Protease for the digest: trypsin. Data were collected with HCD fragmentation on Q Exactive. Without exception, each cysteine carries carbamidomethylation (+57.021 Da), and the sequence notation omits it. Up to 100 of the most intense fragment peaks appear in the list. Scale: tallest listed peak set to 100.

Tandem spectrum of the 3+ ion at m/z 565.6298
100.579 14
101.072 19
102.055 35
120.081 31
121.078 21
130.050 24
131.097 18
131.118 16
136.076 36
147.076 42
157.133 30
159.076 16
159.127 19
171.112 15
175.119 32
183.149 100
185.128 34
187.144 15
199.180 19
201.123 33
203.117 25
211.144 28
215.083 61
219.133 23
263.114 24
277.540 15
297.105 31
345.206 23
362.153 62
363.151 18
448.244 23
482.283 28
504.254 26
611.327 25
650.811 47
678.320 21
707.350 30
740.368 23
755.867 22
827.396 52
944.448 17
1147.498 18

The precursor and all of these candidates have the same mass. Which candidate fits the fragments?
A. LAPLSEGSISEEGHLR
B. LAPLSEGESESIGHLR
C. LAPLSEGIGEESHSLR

A; LAPLSEGSISEEGHLR. The number of matched b and y ions is 9 for A, 6 for B and 5 for C.

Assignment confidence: high
Annotation: {"immonium E": 102.055, "a2": 157.133, "y1": 175.119, "b2": 185.128, "y4": 482.283, "y14^3": 504.254, "y5": 611.327, "y12^2": 650.811, "y13^2": 707.350, "y6": 740.368, "y14^2": 755.867, "y7": 827.396}